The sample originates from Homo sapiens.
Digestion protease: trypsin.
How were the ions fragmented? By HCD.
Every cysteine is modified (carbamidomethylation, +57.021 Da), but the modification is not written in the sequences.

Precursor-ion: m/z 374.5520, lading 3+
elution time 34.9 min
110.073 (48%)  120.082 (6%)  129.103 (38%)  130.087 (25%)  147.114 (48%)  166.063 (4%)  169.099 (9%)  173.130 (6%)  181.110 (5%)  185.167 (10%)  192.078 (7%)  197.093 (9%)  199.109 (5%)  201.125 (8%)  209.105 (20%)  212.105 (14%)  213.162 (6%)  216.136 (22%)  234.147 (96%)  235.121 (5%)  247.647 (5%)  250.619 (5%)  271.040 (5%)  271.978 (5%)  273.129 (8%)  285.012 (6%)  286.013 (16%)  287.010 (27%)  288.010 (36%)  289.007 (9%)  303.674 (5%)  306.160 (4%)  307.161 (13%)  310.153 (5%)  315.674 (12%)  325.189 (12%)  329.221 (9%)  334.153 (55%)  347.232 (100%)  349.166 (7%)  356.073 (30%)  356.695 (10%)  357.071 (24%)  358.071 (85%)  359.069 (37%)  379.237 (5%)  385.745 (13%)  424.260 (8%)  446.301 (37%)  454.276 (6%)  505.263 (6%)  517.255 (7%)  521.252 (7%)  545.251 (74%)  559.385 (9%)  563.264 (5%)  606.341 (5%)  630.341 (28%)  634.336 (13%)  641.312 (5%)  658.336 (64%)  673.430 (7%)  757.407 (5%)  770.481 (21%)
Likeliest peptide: (+42.01)-TAHPNLVLSK
Match confidence: 0.99
Could also be: none
Modifications: acetylation on the N-terminus | Formula: C50H84N14O15 | Calculated monoisotopic mass: 1120.6241 Da | Protein match: E3 ubiquitin-protein ligase TRIM69 (TRIM69, Q86WT6) | Location: 331-340 | Residues whose order the peaks leave open: T1-A2
Fragment annotation: 110.07 imm. H | 129.10 y1-H2O | 130.09 y1-NH3 | 147.11 y1 | 173.13 internal-LS-CO | 181.11 internal-AH-CO | 185.17 internal-LV-CO | 197.09 b2-H2O | 201.13 internal-LS | 209.11 internal-AH | 212.11 internal-PN | 213.16 internal-LV | 216.14 y2-H2O | 234.15 y2 | 235.12 internal-HP | 273.13 b5-H2O 2+ | 306.16 internal-AHP | 325.19 internal-PNL | 329.22 y3-H2O | 334.15 b3-H2O | 347.23 y3 | 349.17 internal-HPN | 385.75 y7 2+ | 424.26 internal-PNLV | 446.30 y4 | 454.28 y8 2+ | 545.25 b5-H2O | 559.39 y5 | 563.26 b5 | 658.34 b6-H2O | 673.43 y6 | 757.41 b7-H2O | 770.48 y7